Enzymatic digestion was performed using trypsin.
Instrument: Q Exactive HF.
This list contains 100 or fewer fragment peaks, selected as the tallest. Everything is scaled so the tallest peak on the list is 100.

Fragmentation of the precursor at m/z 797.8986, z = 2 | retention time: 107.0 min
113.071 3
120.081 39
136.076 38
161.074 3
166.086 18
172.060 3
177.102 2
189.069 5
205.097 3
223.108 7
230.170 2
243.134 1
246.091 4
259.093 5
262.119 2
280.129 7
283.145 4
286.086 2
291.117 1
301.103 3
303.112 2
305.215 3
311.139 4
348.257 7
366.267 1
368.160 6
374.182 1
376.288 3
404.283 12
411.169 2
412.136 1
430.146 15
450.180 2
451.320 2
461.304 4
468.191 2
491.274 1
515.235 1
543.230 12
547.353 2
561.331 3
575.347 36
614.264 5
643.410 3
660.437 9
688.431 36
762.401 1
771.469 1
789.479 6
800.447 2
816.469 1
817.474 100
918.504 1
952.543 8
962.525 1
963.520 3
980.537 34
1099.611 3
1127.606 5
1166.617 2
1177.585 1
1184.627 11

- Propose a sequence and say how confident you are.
  [TMTpro]-VGNIEYFGMGGF
Probability correct: 99%

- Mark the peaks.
  120.081 imm F; 136.076 imm Y; 161.074 internal GM-CO; 166.086 y1; 189.069 internal GM; 205.097 y2-H2O; 223.108 y2; 243.134 internal IE; 246.091 internal GMG; 262.119 y3-H2O; 280.129 y3; 283.145 internal YF-CO; 303.112 internal GMGG; 305.215 whole tag; 311.139 internal YF; 368.160 internal YFG; 376.288 a1; 404.283 b1; 411.169 y4; 461.304 b2; 468.191 y5; 547.353 a3; 575.347 b3; 660.437 a4; 688.431 b4; 789.479 a5; 800.447 b5-NH3; 817.474 b5; 952.543 a6; 962.525 b6-H2O; 980.537 b6; 1099.611 a7; 1127.606 b7; 1166.617 b8-H2O; 1184.627 b8

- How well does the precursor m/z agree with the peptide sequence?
  Against the calculated m/z of 797.8984, the error is +0.3 ppm.

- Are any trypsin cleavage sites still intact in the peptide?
  No.

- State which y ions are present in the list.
  y1, y2, y3, y4 and y5.

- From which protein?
  Sodium/potassium-transporting ATPase subunit beta-1 (Atp1b1, P07340), residues 225 to 236.